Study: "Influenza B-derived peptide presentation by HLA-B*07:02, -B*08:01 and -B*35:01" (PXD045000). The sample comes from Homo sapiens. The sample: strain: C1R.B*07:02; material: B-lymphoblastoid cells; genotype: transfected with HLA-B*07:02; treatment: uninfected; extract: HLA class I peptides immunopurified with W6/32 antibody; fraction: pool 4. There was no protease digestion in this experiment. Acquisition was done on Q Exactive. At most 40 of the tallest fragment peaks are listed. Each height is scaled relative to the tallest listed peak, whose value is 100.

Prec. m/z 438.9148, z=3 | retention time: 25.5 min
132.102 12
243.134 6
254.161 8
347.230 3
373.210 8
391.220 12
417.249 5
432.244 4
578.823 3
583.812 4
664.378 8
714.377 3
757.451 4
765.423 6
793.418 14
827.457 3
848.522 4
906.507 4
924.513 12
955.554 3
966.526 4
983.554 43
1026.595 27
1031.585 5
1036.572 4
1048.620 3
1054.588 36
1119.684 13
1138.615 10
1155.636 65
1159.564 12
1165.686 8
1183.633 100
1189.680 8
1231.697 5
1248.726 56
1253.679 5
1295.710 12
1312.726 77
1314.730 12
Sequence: RPHPLRPEAEL
Certainty: high
Backbone bonds with an ion: 8 of 10 | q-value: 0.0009 | Protein match: BTB/POZ domain-containing protein KCTD17 (KCTD17, Q8N5Z5) | Protein's organism: Homo sapiens | Order not shown by the fragments: R1-P2, P7-E8
Annotated peaks: [(132.102, "y1"), (243.134, "y2-H2O"), (254.161, "b2"), (373.210, "b3-H2O"), (391.220, "b3"), (583.812, "b10-NH3^2"), (664.378, "PLRPEA internal"), (714.377, "y6"), (757.451, "b6"), (827.457, "y7"), (906.507, "y8-H2O"), (924.513, "y8"), (955.554, "a8"), (966.526, "b8-NH3"), (983.554, "b8"), (1026.595, "a9"), (1036.572, "b9-H2O"), (1054.588, "b9"), (1155.636, "a10"), (1183.633, "b10"), (1314.730, "p")]